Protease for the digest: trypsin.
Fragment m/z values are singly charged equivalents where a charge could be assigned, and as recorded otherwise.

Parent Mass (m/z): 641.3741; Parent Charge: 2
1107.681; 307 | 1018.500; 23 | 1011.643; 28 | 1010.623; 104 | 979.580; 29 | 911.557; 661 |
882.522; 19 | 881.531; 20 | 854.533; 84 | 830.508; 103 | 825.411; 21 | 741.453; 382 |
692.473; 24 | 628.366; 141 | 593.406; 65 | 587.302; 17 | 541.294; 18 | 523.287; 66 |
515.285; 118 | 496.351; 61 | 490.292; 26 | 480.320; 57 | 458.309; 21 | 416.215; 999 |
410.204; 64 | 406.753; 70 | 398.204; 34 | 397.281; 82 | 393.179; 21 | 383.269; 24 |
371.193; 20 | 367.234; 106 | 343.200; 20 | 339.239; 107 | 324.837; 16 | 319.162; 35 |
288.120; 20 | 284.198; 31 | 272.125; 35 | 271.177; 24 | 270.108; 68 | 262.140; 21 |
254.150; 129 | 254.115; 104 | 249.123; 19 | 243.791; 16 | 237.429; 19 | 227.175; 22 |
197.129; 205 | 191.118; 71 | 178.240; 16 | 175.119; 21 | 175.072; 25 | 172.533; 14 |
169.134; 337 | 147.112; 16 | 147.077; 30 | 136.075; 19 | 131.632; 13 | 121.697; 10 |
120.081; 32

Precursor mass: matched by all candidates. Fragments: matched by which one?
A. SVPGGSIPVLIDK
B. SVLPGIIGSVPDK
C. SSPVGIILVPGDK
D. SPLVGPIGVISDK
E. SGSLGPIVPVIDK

Candidate C.

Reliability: very strong
Peak annotations:
* 147.112 = y1 +K
* 262.140 = y2 +D
* 319.162 = y3 +G
* 416.215 = y4 +P
* 515.285 = y5 +V
* 628.366 = y6 +L
* 741.453 = y7 +I
* 854.533 = y8 +I
* 911.557 = y9 +G
* 1010.623 = y10 +V
* 1107.681 = y11 +P
* 175.072 = b2 +SS
* 272.125 = b3 +P
* 371.193 = b4 +V
* 541.294 = b6 +GI
* 398.204 = y4-H2O
* 254.115 = b3-H2O
* 410.204 = b5-H2O
* 523.287 = b6-H2O
* 147.077 = a2
* 343.200 = a4
* 169.134 = int(PV-CO)
* 197.129 = int(PV)
* 227.175 = int(II)
* 254.150 = int(PVG)
* 270.108 = int(PGD)
* 284.198 = int(GII)
* 367.234 = int(PVGI)
* 383.269 = int(VGII)
* 397.281 = int(GIIL)
* 480.320 = int(PVGII)
* 593.406 = int(PVGIIL)